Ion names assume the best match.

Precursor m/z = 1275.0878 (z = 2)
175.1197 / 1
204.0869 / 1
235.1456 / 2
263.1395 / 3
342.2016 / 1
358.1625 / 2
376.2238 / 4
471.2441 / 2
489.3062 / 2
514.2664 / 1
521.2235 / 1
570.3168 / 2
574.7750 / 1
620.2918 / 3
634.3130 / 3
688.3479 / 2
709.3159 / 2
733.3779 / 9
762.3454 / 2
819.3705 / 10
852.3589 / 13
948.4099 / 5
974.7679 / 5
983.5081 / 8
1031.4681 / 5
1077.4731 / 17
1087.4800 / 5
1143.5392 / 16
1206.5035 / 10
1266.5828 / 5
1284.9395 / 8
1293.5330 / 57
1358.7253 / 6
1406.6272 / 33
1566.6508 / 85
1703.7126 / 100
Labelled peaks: 175.12 -> y(1); 762.35 -> y(6); 819.37 -> y(7); 948.41 -> y(8); 1077.47 -> y(9); 1206.50 -> y(10); 1293.53 -> y(11); 1406.63 -> y(12); 1566.65 -> y(13); 1703.71 -> y(14); 852.36 -> y(14)^2; 1087.48 -> y(18)^2; 263.14 -> b(2); 376.22 -> b(3); 489.31 -> b(4); 733.38 -> b(6); 983.51 -> b(8); 1143.54 -> b(9); 235.15 -> a(2); 1266.58 -> prec-NH3^2; 342.20 -> int(ILD); 358.16 -> int(LDE); 471.24 -> int(ILDE)
Peptide: YVILDEIHC(cam)ISEEEGGSQWER
Probability: 0.99
Modified residues: carbamidomethylation on C9 | Elemental formula: C110H165N29O39S | Matched intensity: 91% | Measured neutral mass: 2548.161 Da | Order taken from the database: Y1-V2, D5-E6, G16-E20

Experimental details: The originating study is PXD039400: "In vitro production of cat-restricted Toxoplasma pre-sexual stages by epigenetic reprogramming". Species in the dataset: Homo sapiens and Toxoplasma gondii RH. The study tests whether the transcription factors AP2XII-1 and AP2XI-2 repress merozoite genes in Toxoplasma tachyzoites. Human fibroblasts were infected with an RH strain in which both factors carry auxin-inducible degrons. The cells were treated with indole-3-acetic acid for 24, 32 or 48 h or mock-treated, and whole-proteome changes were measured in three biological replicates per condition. Experimental condition: strain: RH AP2XII-1 mAID / AP2XI-2 mAID; material: infected human foreskin fibroblast cells; genotype: AP2XII-1 and AP2XI-2 conditional double knockdown (auxin-inducible degron); treatment: indole-3-acetic acid (AP2 depletion); time: 48 h; medium: DMEM with 10% fetal bovine serum. The digestion used trypsin. The instrument in this experiment was Q Exactive HF.